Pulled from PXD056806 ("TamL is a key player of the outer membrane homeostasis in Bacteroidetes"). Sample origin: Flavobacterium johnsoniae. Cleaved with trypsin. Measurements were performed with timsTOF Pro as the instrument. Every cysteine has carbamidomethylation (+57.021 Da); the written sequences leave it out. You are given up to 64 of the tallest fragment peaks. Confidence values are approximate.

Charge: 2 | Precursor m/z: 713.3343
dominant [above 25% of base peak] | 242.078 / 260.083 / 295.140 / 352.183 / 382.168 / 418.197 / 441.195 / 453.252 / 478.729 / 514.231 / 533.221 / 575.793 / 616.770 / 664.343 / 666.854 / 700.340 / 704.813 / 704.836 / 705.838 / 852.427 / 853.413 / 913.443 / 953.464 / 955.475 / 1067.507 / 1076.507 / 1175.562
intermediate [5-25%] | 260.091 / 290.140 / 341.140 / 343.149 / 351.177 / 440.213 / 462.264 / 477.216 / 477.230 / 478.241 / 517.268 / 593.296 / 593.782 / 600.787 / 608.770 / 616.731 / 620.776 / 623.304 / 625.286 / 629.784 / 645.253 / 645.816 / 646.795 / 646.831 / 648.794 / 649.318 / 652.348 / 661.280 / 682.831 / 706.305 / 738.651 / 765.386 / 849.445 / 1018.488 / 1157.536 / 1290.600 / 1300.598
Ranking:
* N[Deamidated]GSVNTSTFVQDR	95%
Modifications: deamidation on N1
Intensity explained: 26%
Backbone bonds with an ion: 8 of 12
Protein match: CarboxypepD_reg-like domain-containing protein (Fjoh_4789, A5FAH9)
Position in protein: 548-560
Precursor neutral mass: 1424.654 Da
Residues the ladder does not order: N1-S3, Q11-R13
Matched peaks:
  242.078 b3-H2O
  260.091 b3
  341.140 b4-H2O
  418.197 y3
  477.230 y8++
  517.268 y4
  661.280 b7
  664.343 y5
  704.813 precursor-NH3++
  765.386 y6
  852.427 y7
  953.464 y8
  1067.507 y9